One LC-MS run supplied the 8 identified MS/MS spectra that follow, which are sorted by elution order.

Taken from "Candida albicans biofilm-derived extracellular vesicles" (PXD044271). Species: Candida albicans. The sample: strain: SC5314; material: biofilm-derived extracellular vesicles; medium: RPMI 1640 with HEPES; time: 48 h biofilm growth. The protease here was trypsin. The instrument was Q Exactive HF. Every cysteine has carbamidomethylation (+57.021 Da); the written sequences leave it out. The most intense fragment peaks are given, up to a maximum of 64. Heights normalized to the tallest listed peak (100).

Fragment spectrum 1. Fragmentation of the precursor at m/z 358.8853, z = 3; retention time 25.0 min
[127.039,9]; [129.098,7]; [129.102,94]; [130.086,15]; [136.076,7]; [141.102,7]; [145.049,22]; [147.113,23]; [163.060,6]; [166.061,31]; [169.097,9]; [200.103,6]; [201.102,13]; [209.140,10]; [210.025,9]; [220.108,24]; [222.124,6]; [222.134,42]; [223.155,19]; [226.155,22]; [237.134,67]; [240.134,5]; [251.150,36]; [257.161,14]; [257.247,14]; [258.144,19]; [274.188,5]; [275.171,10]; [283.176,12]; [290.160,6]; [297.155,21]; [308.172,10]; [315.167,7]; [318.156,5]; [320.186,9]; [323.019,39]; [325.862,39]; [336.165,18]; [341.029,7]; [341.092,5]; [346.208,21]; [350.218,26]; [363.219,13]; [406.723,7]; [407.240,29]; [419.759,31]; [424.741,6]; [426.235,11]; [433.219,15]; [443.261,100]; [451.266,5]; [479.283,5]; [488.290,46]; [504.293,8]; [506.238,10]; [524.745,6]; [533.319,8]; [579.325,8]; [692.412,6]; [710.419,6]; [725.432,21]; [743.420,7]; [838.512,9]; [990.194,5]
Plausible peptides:
1. VHLGPKPAQK - 99%
Mods: none
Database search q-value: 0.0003
Protein match: Hexokinase-2 (HXK2, P83776)
Fragment matches: y4 443.26 | y1-H2O 129.10 | b2 237.13 | y9++ 488.29 | y4++ 222.13 | y9+++ 325.86 | internal HL 251.15 | y8++ 419.76 | b4 407.24 | b3 350.22 | y1 147.11 | internal PK 226.16 | internal PAQ 297.16 | y7 725.43 | y3 346.21 | internal HL-CO 223.16 | y2-NH3 258.14 | y1-NH3 130.09 | y2-H2O 257.16 | y7++ 363.22 | internal GPK 283.18 | y4-NH3 426.24 | a2 209.14 | y2 275.17 | internal HLG 308.17 | y8 838.51 | internal PA 169.10 | b5 504.29 | internal PA-CO 141.10 | internal AQ 200.10

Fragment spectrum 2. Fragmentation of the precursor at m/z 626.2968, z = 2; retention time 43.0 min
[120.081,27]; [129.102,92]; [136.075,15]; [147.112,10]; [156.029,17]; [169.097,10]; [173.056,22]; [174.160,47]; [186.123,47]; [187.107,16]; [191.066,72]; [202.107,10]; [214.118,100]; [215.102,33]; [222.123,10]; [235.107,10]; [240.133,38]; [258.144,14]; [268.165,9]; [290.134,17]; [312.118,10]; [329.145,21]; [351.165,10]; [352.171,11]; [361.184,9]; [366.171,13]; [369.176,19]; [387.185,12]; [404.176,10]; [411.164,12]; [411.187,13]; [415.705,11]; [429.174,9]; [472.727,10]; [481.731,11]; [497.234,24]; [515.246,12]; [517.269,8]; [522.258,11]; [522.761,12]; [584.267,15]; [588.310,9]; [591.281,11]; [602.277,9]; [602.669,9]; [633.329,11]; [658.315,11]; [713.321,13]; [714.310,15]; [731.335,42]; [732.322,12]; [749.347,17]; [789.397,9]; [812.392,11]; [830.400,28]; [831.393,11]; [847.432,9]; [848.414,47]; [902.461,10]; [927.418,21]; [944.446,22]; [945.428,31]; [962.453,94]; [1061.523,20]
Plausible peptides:
1. EKEQSFVNVDG - 99%
Mods: none
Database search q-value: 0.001
Protein match: Proteasome subunit beta (PRE2, Q59Z65)
Fragment matches: internal VN 214.12 | b8 962.45 | y2 191.07 | internal VN-CO 186.12 | b7 848.41 | b6-H2O 731.34 | b2-H2O 240.13 | internal VD 215.10 | b8-NH3 945.43 | b7-H2O 830.40 | F immonium 120.08 | b4-H2O 497.23 | y2-H2O 173.06 | b8-H2O 944.45 | internal NVD 329.15 | b9 1061.52 | b3-H2O 369.18 | b6 749.35 | y3 290.13 | internal VD-CO 187.11 | b5-H2O 584.27 | b2 258.14 | b6-H2O++ 366.17 | b4 515.25 | b6-NH3 732.32 | b9-H2O++ M+1 522.76 | b3 387.19 | b7-H2O++ 415.71 | b7-NH3 831.39 | b8++ 481.73 | b9-H2O++ 522.26 | y4 404.18 | b8-H2O++ 472.73 | internal SF 235.11 | internal FVN 361.18 | b5 602.28

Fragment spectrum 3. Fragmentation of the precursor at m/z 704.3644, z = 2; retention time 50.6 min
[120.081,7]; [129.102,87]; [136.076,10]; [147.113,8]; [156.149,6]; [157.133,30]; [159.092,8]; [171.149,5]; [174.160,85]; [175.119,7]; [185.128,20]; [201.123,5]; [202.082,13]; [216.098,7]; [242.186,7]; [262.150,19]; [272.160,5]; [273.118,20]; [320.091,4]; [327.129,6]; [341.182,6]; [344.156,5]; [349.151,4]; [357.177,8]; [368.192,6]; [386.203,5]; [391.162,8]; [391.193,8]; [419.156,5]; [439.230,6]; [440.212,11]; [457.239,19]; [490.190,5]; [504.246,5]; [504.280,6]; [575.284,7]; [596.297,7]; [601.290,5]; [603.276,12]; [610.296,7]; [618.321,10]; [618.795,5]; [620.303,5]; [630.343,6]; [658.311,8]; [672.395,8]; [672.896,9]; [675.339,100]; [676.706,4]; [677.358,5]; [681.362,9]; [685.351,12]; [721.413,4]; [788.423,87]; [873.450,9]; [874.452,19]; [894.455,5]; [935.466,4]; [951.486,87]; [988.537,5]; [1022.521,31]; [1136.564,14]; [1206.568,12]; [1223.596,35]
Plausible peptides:
1. ALSNAYIGNLESR - 99%
Mods: none
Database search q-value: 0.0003
Protein match: Cytochrome c oxidase subunit Va (COX5, Q5APK5)
Fragment matches: y6 675.34 | y7 788.42 | y8 951.49 | y11 1223.60 | y9 1022.52 | a2 157.13 | b2 185.13 | internal SNA 273.12 | y2 262.15 | b5 457.24 | y10 1136.56 | internal SN 202.08 | b6-NH3 603.28 | y11-NH3 1206.57 | b5-NH3 440.21 | Y immonium 136.08 | y5 618.32 | y3 391.19 | internal NLE 357.18 | y6-NH3 658.31 | y1 175.12 | y4 504.28 | b5-H2O 439.23 | b4-H2O 368.19 | b4 386.20 | internal LS 201.12 | b3 272.16 | y5-NH3 601.29 | b6 620.30 | internal NAY 349.15

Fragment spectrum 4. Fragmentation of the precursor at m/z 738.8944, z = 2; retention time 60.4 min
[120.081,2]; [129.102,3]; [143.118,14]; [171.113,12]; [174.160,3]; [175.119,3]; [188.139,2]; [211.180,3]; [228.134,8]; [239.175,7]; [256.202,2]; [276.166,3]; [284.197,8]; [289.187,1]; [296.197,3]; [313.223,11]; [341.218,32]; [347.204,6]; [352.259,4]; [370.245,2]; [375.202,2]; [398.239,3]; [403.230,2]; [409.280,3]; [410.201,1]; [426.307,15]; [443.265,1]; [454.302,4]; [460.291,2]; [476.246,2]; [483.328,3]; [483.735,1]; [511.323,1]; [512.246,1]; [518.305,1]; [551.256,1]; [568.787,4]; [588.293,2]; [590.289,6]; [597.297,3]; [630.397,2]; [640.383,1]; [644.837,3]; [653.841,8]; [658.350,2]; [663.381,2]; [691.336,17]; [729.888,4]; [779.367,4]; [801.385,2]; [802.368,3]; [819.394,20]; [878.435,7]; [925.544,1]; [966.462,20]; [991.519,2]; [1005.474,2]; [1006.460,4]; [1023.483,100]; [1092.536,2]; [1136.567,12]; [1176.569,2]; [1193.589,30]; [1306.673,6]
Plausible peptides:
1. GILGIGFQTNEATR - 99%
Mods: none
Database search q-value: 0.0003
Protein match: Secreted aspartic protease 6 (SAP6, P43095)
Fragment matches: y9 1023.48 | b4 341.22 | y11 1193.59 | y8 966.46 | y7 819.39 | y6 691.34 | a5 426.31 | a2 143.12 | b2 171.11 | y10 1136.57 | a4 313.22 | internal GIG 228.13 | y12++ 653.84 | b3 284.20 | y3 347.20 | y5 590.29 | y12 1306.67 | b5 454.30 | y10++ 568.79 | parent-H2O++ 729.89 | y9-NH3 1006.46 | a6 483.33 | y1 175.12 | y7-NH3 802.37 | y11++ 597.30 | y12-H2O++ 644.84 | y2 276.17 | y4 476.25 | internal GIGF 375.20 | y7-H2O 801.39 | a3 256.20 | y11-H2O++ 588.29 | y9-H2O 1005.47 | F immonium 120.08 | y11-NH3 1176.57 | y8++ 483.74 | b7-H2O 640.38 | y7++ 410.20 | b6 511.32 | y9++ 512.25

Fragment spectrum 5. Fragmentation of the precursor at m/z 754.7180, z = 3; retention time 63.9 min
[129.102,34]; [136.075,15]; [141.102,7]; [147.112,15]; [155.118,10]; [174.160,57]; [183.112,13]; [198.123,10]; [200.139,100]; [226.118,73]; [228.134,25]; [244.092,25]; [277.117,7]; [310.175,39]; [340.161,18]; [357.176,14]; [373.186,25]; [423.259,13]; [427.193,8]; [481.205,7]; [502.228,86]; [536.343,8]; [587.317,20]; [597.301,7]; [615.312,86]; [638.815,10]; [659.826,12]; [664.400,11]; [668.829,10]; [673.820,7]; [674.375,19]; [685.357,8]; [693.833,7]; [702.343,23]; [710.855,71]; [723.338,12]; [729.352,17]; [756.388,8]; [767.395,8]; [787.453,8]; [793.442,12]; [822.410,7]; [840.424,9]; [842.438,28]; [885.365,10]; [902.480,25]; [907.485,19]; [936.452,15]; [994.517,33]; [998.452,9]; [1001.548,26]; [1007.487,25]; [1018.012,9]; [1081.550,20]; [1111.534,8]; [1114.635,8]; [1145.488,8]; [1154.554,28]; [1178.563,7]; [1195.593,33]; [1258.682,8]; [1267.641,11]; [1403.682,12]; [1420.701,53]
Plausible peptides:
1. NIPQFEIPQNSSNEQLIYK - 99%
Mods: none
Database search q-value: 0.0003
Protein match: Glutamate decarboxylase (GAD1, A0A1D8PF79)
Fragment matches: a2 200.14 | internal PQFE 502.23 | internal PQFEI 615.31 | internal PQ 226.12 | y12++ 710.86 | y12 1420.70 | y2 310.18 | y1-H2O 129.10 | y10 1195.59 | y8 994.52 | b7 842.44 | internal PQF 373.19 | b2 228.13 | internal NE 244.09 | y12-NH3++ 702.34 | y9 1081.55 | y7 907.49 | internal PQN 340.16 | b6 729.35 | Y immonium 136.08 | y1 147.11 | y3 423.26 | y6 793.44 | y12-NH3 1403.68 | y5 664.40 | internal PQ-CO 198.12 | y17++ 1018.01 | internal PQNS 427.19 | y13++ 767.40 | y4 536.34 | internal FE 277.12 | y10-NH3 1178.56

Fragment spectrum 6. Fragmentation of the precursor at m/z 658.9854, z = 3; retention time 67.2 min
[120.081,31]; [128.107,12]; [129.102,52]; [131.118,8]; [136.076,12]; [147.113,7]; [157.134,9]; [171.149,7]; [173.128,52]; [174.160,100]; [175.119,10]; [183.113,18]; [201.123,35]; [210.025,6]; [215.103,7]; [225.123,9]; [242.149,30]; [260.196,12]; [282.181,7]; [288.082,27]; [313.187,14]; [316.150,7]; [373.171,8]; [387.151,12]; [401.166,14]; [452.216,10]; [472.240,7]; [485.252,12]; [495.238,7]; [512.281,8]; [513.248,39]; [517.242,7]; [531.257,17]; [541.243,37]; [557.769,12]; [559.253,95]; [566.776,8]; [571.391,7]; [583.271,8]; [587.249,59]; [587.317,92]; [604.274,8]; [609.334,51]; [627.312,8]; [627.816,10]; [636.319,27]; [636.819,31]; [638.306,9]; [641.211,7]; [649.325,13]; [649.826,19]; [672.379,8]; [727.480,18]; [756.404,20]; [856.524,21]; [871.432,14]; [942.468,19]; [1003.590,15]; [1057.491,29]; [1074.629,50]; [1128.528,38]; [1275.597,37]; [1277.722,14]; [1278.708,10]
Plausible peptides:
1. VTVDGDIFADADFPHDLK - 99%
Mods: none
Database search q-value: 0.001
Protein match: Type I sorting receptor (PEP1, A0A1D8PFH5)
Fragment matches: a2 173.13 | y1-H2O 129.10 | y5 609.33 | y10 1128.53 | y11 1275.60 | b2 201.12 | F immonium 120.08 | y9 1057.49 | internal DGD 288.08 | y6 756.40 | y8 942.47 | b2-H2O 183.11 | y7 871.43 | internal DGDI 401.17 | y2 260.20 | internal VDGD 387.15 | y11++ 638.31 | y4 512.28 | internal TVDG 373.17 | y1 147.11 | b3-H2O 282.18 | internal TVD 316.15 | b5 472.24
Likely also present: LQAFEGVVIAIR (2+), giving y1 175.12 | b2 242.15 | b3 313.19 | y5 571.39 | y7 727.48 | y8 856.52 | y9 1003.59 | y10 1074.63

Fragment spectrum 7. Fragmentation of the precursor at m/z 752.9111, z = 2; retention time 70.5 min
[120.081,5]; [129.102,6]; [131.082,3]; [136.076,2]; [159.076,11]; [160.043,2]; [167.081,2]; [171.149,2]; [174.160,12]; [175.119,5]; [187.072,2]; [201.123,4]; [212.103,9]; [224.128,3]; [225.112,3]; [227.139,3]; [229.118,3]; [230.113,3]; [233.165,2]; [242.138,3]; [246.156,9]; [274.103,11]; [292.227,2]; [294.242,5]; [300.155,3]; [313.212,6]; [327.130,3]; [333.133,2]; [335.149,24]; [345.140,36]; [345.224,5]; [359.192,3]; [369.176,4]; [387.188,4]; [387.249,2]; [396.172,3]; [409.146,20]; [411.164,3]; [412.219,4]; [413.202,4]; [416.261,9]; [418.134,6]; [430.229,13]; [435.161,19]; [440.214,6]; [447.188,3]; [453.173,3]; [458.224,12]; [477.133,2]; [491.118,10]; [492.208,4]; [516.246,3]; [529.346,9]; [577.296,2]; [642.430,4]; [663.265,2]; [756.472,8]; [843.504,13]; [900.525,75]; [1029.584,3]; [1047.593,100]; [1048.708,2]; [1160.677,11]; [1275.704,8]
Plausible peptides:
1. ASADIFGSNLLAVAR - 99%
Mods: none
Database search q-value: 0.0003
Protein match: Isocitrate lyase (ICL1, Q9P8Q7)
Fragment matches: y10 1047.59 | y9 900.53 | b4 345.14 | a5 430.23 | y8 843.50 | b5 458.22 | y11 1160.68 | internal SAD 274.10 | b2 159.08 | y2 246.16 | y4 416.26 | b3-H2O 212.10 | y5 529.35 | y7 756.47 | y12 1275.70 | b5-H2O 440.21 | y3 345.22 | y1 175.12 | F immonium 120.08 | internal DI-CO 201.12 | y6 642.43 | internal SADI 387.19 | internal DI 229.12 | b3 230.11 | a2 131.08 | y10-H2O 1029.58 | b4-H2O 327.13 | internal ADI 300.16 | internal AD 187.07

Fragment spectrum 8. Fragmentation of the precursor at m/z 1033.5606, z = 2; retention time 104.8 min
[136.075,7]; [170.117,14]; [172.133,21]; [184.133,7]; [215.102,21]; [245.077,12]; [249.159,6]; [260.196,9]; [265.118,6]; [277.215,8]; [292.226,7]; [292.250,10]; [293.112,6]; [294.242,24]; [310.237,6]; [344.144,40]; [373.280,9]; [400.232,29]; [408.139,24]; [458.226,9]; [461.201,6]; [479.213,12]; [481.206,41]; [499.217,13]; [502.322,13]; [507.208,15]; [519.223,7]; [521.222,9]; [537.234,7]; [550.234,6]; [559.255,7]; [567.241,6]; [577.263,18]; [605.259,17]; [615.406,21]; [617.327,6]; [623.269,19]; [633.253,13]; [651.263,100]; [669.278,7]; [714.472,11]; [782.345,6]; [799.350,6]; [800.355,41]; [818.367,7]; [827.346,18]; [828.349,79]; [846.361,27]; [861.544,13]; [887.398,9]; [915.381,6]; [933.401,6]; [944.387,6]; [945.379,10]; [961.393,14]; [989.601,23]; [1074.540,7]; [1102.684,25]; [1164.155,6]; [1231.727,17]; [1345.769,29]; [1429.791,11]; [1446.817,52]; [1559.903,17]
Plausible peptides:
1. VDEYLTNEIQFVLELLK - 99%
Mods: none
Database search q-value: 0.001
Protein match: phosphoglucomutase (alpha-D-glucose-1,6-bisphosphate-dependent) (PGM2, A0A1D8PSA9)
Fragment matches: y12 1446.82 | b3 344.14 | y11 1345.77 | y9 1102.68 | internal DEY 408.14 | y8 989.60 | y5 615.41 | b2 215.10 | y10 1231.73 | y13 1559.90 | b4 507.21 | y7 861.54 | y4 502.32 | a4 479.21 | y6 714.47 | y12-NH3 1429.79 | internal LTNE 458.23 | y3 373.28 | y2 260.20 | internal DEYL 521.22 | Y immonium 136.08